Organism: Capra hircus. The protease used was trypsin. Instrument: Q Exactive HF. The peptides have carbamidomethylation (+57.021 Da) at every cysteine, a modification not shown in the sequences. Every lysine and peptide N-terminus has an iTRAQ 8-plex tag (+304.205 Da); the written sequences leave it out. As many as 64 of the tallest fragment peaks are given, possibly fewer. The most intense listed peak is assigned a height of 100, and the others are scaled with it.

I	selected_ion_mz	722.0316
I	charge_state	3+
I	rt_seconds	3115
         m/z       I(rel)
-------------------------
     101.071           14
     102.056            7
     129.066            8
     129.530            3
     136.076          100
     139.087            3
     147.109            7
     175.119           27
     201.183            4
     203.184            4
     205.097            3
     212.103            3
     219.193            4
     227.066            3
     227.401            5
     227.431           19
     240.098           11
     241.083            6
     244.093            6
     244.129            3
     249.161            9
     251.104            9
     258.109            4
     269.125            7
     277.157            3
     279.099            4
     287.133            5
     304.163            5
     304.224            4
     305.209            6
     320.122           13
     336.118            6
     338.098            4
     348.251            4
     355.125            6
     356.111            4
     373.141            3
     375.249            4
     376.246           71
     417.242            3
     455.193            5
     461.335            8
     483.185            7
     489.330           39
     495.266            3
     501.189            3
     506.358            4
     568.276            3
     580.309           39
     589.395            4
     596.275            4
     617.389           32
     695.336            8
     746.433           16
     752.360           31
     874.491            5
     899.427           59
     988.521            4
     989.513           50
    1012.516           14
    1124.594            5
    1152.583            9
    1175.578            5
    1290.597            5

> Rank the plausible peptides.
ALQEQDYIFGDYIER
P(correct): 0.99

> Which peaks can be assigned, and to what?
175.119 y1 | 304.163 y2 | 417.242 y3 | 580.309 y4 | 695.336 y5 | 752.360 y6 | 899.427 y7 | 1012.516 y8 | 1175.578 y9 | 1290.597 y10 | 376.246 b1 | 489.330 b2 | 617.389 b3 | 746.433 b4 | 874.491 b5 | 989.513 b6 | 1152.583 b7 | 287.133 y2-NH3 | 348.251 a1 | 461.335 a2 | 589.395 a3 | 1124.594 a7 | 205.097 int. FG | 240.098 int. QE-H2O | 244.093 int. QD | 251.104 int. DY-CO | 258.109 int. QE | 279.099 int. DY | 320.122 int. FGD | 336.118 int. GDY | 483.185 int. FGDY | 101.071 immonium Q | 102.056 immonium E | 136.076 immonium Y

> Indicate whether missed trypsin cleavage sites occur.
No missed cleavages.

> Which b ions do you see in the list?
b1, b2, b3, b4, b5, b6 and b7.